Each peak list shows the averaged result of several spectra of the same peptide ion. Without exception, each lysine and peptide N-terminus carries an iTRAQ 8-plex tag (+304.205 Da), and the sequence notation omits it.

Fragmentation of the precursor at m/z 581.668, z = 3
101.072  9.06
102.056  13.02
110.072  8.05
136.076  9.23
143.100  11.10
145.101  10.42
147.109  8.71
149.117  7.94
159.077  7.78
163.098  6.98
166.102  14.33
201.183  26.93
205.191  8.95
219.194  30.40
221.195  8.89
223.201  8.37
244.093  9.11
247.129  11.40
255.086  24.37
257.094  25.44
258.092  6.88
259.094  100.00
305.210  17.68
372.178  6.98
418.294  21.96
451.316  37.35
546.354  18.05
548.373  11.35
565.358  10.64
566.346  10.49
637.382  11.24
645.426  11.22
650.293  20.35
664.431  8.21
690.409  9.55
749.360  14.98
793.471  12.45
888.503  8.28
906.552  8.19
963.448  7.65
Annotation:
* 101.072 = imm Q
* 305.210 = whole tag
* 418.294 = b1
* 451.316 = y1
* 546.354 = b3
* 566.346 = y2
* 637.382 = y3
* 645.426 = b4
* 888.503 = b6
Peptide matches:
- IAGVQDAFADK - 0.99
Modified residues: only the fixed ones
Monoisotopic mass: 1741.9824 Da
Intensity explained: 24%
Cleavages seen: 7 of 10
Order taken from the database: A2-G3, Q5-D6, A7-F8

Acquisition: Taxon: Escherichia coli. Precursor fragmentation: HCD.